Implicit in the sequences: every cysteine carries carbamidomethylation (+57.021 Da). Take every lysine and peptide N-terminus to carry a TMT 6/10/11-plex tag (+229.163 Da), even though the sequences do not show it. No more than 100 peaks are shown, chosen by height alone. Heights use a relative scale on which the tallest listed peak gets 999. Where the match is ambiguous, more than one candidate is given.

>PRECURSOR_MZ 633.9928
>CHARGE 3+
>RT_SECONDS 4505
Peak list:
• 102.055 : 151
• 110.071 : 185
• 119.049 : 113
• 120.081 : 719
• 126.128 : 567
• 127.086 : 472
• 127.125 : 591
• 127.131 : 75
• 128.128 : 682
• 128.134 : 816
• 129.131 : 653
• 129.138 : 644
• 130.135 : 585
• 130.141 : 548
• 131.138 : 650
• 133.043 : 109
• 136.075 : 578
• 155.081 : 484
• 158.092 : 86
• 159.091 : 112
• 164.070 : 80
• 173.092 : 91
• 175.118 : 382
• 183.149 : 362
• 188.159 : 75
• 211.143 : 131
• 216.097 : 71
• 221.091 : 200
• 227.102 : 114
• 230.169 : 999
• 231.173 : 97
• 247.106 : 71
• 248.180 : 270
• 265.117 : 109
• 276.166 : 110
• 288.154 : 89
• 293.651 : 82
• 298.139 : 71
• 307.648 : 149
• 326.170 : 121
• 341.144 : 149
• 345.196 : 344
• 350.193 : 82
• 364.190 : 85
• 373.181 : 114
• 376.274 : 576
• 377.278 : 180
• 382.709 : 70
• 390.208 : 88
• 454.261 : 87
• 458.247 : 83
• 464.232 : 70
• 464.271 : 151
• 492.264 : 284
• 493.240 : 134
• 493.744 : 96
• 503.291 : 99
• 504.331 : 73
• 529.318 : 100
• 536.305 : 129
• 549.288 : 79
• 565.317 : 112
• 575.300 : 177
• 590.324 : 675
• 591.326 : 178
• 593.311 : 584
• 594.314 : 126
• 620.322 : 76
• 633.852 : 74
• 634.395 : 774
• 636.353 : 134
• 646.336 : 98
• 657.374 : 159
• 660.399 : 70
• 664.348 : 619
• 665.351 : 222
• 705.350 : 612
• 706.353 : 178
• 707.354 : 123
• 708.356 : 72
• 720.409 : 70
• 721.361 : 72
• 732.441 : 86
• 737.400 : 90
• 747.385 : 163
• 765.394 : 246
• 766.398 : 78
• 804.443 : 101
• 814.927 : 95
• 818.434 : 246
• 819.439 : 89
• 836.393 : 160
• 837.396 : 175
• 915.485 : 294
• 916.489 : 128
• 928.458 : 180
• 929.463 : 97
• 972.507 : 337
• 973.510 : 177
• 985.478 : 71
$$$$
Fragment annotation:
  175.118 y1+ +R
  276.166 y2+ +T
  390.208 y3+ +N
  503.291 y4+ +L
  590.324 y5+ +S
  705.350 y6+ +D
  818.434 y7+ +L
  915.485 y8+ +P
  458.247 y8++
  972.507 y9+ +G
  345.196 b1+ +D
  492.264 b2+ +F
  593.311 b3+ +T
  928.458 b6+ +STF
  985.478 b7+ +G
  158.092 y1-NH3+
  373.181 y3-NH3+
  575.300 b3-H2O+
  464.271 a2+
  565.317 a3+
  326.170 PLD internal
  120.081 F immonium
  230.169 intact tag
  126.128 reporter ion
  127.125 reporter ion
  127.131 reporter ion
  128.128 reporter ion
  128.134 reporter ion
  129.131 reporter ion
  129.138 reporter ion
  130.135 reporter ion
  130.141 reporter ion
  131.138 reporter ion
  231.173 intact tag M+1
  591.326 y5+ M+1
  594.314 b3+ M+1
  706.353 y6+ M+1
  707.354 y6+ M+2
  708.356 y6+ M+3
  819.439 y7+ M+1
  916.489 y8+ M+1
  929.463 b6+ M+1
  973.510 y9+ M+1
Best match: DFTSTFGPLDSLNTR, secure
Modified residues: only the fixed ones | Formula: C81[13C]4H131N20[15N]O28 | Protein: Pyruvate carboxylase (Pcx, Q3UFS6) | Position in protein: 1023-1037 | Organism: Mus musculus

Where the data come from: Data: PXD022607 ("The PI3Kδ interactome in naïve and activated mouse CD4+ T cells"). The sample material stems from Mus musculus. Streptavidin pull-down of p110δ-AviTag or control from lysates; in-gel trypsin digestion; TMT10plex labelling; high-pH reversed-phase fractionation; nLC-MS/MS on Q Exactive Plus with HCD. For digestion, trypsin was used. Spectra were recorded on Q Exactive Plus using HCD fragmentation.